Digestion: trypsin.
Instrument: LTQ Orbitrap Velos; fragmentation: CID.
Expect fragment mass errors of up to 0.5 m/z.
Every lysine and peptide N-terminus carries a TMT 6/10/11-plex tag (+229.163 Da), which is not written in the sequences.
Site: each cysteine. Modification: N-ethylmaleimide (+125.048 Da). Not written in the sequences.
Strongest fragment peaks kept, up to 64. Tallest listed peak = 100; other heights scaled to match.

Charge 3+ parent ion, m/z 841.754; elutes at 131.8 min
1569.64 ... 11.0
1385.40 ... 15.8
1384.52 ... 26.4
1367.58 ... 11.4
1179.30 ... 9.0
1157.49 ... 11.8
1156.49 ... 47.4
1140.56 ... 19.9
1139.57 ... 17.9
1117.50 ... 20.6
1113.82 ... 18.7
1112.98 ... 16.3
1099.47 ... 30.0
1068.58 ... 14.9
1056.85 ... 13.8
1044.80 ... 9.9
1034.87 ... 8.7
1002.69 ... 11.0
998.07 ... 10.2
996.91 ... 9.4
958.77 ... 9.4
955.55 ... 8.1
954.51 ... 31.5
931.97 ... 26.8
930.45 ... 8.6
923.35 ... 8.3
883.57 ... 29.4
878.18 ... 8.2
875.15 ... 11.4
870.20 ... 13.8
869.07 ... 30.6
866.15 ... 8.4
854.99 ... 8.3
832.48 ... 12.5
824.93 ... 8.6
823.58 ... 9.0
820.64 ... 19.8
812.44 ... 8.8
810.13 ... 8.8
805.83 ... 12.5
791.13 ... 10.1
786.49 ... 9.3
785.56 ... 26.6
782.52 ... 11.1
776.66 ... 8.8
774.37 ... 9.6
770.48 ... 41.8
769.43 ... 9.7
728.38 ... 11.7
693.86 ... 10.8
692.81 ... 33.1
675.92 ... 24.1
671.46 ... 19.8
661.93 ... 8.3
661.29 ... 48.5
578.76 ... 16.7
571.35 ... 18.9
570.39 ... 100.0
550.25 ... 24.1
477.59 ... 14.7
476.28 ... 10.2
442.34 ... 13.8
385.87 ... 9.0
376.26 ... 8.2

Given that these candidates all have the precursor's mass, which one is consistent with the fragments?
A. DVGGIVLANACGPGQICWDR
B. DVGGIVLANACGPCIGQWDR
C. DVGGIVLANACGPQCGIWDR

B, namely DVGGIVLANACGPCIGQWDR. Matches among the b and y ions: 19 for A, 21 for B and 19 for C.

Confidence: confident
Fragment assignments:
m/z 476.28: y3+
m/z 550.25: y8++
m/z 570.39: b10++
m/z 578.76: y9++
m/z 661.29: y5+
m/z 671.46: b5+
m/z 692.81: y10++
m/z 728.38: y11++
m/z 770.48: b6+
m/z 774.37: y6+
m/z 785.56: y12++
m/z 883.57: b7+
m/z 931.97: b15++
m/z 954.51: b8+
m/z 955.55: b8+ 13C
m/z 1068.58: b9+
m/z 1099.47: y8+
m/z 1117.50: b18++
m/z 1139.57: b10+
m/z 1156.49: y9+
m/z 1157.49: y9+ 13C
m/z 1367.58: y10-NH3+ or b11+
m/z 1384.52: y10+
m/z 1385.40: y10+ 13C
m/z 1569.64: y12+